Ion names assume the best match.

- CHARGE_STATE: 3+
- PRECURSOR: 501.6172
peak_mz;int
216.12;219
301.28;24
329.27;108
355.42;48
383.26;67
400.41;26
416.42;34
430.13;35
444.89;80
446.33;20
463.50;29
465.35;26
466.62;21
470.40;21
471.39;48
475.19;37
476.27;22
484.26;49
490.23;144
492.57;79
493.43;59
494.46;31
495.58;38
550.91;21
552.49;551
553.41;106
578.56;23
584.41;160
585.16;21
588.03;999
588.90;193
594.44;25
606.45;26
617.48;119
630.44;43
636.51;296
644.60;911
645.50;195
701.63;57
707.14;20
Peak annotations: 471.39 y4; 584.41 y5 +I; 465.35 y8^2 +TIM; 552.49 y10^2 +SS; 588.03 y11^2 +A; 644.60 y12^2 +I; 701.63 y13^2 +N; 216.12 b2 +TN; 329.27 b3 +I; 400.41 b4 +A; 383.26 b4-NH3; 301.28 a3
Putative peptide: TNIASSTIMIPAKR - 0.99
PTMs: none; Elemental formula: C64H115N19O20S; Backbone bonds with an ion: 7 of 13; Neutral mass: 1501.830 Da; Residues whose order the peaks leave open: T7-M9, P11-R14

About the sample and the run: Organism: Magallana gigas. The digesting enzyme was trypsin. Expect fragment mass errors of up to 0.5 m/z.